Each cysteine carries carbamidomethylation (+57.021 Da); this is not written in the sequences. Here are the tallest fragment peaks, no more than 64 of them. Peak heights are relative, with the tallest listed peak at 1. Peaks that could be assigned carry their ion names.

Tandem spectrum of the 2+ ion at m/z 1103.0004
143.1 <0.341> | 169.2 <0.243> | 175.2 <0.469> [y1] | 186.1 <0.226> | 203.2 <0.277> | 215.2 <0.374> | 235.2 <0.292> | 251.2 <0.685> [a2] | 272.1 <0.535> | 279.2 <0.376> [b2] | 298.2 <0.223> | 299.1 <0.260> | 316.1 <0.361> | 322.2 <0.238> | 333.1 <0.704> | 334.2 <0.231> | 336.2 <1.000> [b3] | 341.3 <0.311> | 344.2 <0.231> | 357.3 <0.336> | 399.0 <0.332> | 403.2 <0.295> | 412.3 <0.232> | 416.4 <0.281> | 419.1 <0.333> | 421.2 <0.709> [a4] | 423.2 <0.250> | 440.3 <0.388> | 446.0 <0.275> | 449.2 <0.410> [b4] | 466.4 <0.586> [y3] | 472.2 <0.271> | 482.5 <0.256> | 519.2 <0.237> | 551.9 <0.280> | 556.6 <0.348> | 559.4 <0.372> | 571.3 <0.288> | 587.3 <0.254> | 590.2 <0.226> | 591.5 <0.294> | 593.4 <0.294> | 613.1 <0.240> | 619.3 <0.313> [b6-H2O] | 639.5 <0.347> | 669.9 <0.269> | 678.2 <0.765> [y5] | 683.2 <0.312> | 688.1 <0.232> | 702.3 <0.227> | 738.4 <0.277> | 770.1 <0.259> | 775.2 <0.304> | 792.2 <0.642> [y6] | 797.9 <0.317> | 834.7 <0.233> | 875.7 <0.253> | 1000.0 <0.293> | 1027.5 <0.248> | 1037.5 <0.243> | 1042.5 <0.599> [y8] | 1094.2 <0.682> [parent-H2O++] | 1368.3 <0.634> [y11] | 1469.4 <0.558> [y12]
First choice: FMGITSVTPNDSYNPDYQR [0.99]
Chemical formula: C96H141N25O33S; Calculated mass: 2203.9844 Da; Precursor error: +0.8 ppm; Species: Salmonella phage; Precursor neutral mass: 2203.986 Da

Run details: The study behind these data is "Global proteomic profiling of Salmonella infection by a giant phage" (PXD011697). Organism of origin: Salmonella phage SPN3US. Recorded for this sample: material: cells; medium: M9CA medium with glucose. Proteins were proteolysed with trypsin. Note that the instrument was Orbitrap Fusion Lumos. Fragment m/z values are accurate only to about 0.5.